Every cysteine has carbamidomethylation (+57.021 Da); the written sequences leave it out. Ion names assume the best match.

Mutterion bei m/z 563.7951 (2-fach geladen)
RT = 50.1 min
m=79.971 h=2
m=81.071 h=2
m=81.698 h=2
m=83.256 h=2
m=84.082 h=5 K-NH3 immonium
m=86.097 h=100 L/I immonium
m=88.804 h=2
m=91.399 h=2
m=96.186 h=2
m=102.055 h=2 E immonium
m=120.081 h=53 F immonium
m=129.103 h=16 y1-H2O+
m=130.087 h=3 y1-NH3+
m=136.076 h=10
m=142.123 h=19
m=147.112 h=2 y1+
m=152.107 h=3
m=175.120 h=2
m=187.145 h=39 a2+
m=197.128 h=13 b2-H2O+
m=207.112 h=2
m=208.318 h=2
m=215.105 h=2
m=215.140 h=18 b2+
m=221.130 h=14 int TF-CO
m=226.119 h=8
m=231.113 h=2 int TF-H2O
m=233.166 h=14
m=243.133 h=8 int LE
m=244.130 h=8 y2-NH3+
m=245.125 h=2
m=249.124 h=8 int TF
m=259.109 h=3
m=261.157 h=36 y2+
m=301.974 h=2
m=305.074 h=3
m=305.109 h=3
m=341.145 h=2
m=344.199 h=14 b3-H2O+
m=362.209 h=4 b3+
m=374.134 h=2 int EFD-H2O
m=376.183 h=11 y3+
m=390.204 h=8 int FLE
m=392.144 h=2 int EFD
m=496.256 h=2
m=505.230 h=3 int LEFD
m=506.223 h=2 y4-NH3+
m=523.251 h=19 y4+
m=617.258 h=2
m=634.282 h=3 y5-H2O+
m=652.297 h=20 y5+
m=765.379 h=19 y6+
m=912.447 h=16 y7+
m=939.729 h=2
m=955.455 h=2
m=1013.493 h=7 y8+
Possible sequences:
  ITFLEFDNK | 99%
Mods: none; Calculated mass: 1125.5706 Da; Error: +4.5 ppm; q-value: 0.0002; Observed mass: 1125.576 Da; Residues whose order the peaks leave open: none

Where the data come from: The biological source of the sample is Sordaria macrospora. The sample: genotype: wild type; medium: SWG medium. Protein digestion was performed with trypsin. Mass spectrometer: Q Exactive HF. Fragmentation method: HCD.